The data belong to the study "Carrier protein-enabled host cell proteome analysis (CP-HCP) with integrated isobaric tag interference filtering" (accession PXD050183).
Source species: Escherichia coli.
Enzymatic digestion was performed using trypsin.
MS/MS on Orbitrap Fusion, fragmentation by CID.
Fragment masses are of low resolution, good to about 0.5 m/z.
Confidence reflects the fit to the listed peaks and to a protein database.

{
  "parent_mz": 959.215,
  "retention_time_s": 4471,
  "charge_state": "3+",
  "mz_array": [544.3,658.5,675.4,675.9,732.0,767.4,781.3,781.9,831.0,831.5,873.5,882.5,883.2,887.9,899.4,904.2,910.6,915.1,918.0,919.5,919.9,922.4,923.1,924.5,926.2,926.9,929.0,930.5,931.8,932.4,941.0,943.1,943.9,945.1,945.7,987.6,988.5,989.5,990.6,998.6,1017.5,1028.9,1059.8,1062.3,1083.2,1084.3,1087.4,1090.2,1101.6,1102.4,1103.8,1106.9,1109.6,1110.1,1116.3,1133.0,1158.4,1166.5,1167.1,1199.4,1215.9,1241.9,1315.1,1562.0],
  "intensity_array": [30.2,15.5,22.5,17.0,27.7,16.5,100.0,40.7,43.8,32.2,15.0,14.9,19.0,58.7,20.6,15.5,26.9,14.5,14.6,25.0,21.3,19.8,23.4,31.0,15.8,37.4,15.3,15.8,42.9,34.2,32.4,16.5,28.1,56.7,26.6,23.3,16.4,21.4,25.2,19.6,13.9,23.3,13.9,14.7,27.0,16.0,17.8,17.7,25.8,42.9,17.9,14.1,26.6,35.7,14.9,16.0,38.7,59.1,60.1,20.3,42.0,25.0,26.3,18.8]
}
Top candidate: (tmt)-EADK(tmt)LGYNLVVLDSQNNPAK(tmt) [0.98]
Modifications: a TMT 6/10/11-plex tag on the N-terminus, a TMT 6/10/11-plex tag on K4 and a TMT 6/10/11-plex tag on K20
Chemical formula: C119[13C]12H214N29[15N]3O39
Theoretical neutral mass: 2874.6060 Da
Protein's organism: Escherichia coli
Order not fixed by the main ion series: E1-N8, S14-N16, P18-K20
Explained peaks: y3 544.3 | y4 658.5 | y8 1102.4 | y9 1215.9 | b8^2 675.4 | b9^2 732.0 | b10 1562.0 | b10^2 781.3 | b11^2 831.0 | b12^2 887.9 | b13^2 945.1 | b16^2 1110.1 | b17^2 1167.1 | y6-18 882.5 | b5-17 998.6 | b19-18^2 1241.9 | y7 or y16^2 987.6